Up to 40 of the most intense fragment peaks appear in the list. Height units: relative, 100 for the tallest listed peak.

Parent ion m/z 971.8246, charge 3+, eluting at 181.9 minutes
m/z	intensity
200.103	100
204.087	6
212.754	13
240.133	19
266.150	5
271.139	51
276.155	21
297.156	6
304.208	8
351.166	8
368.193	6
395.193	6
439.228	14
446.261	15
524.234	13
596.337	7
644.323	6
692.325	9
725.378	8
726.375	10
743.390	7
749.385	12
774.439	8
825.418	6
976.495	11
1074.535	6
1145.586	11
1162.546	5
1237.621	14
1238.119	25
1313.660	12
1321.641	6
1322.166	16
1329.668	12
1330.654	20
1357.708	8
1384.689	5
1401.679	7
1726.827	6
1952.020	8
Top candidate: AQAPAPPAEEPKPVEAPAAN[Deamidated]SDQTVAVKE, 85% or something unlisted, 15%
Formula: C126H201N33O46 | Calculated mass: 2912.4403 Da | Precursor mass error: +4.0 ppm | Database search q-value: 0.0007 | Organism: Callithrix jacchus
Ion assignments: 200.103 = b2; 240.133 = int(APA); 266.150 = int(PAP); 271.139 = b3; 276.155 = y2; 297.156 = int(QAP); 351.166 = b4-NH3; 368.193 = b4; 395.193 = int(PPAE); 439.228 = b5; 446.261 = y4; 524.234 = int(PPAEE); 774.439 = y7; 976.495 = y9; 1162.546 = y11; 1238.119 = y24^2+; 1313.660 = y26-NH3^2+; 1322.166 = y26^2+; 1330.654 = y13; 1401.679 = y14; 1726.827 = y17; 1952.020 = y19

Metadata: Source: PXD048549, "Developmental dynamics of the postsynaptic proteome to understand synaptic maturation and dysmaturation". The study covers Callithrix jacchus and Mus musculus. The sample: health: normal; time: adult; extract: postsynaptic density fraction. Cleavage enzyme: trypsin. Setup: Q Exactive HF-X, HCD.